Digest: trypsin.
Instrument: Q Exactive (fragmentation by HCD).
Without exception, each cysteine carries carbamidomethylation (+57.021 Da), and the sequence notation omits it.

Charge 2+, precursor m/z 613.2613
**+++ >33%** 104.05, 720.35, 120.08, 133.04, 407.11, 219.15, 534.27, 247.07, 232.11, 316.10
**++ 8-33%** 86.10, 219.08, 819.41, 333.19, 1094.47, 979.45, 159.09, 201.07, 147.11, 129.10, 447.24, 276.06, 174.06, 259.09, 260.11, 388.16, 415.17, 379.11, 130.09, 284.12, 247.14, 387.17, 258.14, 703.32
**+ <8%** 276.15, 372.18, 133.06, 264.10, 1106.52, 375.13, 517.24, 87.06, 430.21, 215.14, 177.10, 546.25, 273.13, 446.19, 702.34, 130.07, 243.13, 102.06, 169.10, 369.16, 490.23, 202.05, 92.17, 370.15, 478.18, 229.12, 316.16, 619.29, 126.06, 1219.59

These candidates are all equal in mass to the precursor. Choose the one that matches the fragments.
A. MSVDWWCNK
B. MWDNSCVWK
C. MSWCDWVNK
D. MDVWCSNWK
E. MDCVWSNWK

It is E, MDCVWSNWK.

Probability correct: 99%
Fragment assignments: y1 147.11, y2 333.19, y3 447.24, y4 534.27, y5 720.35, y6 819.41, y7 979.45, y7^2+ 490.23, y8 1094.47, b2 247.07, b3 407.11, y1-H2O 129.10, y1-NH3 130.09, y2-NH3 316.16, y3-NH3 430.21, y4-NH3 517.24, y5-H2O 702.34, y5-NH3 703.32, a2 219.08, a3 379.11, internal CV-CO 232.11, internal CV 260.11, internal DC 276.06, internal WSN-H2O 370.15, internal DCV 375.13, internal WSN 388.16, internal CVW 446.19, imm N 87.06, imm M 104.05, imm C(cam) 133.04, imm W 159.09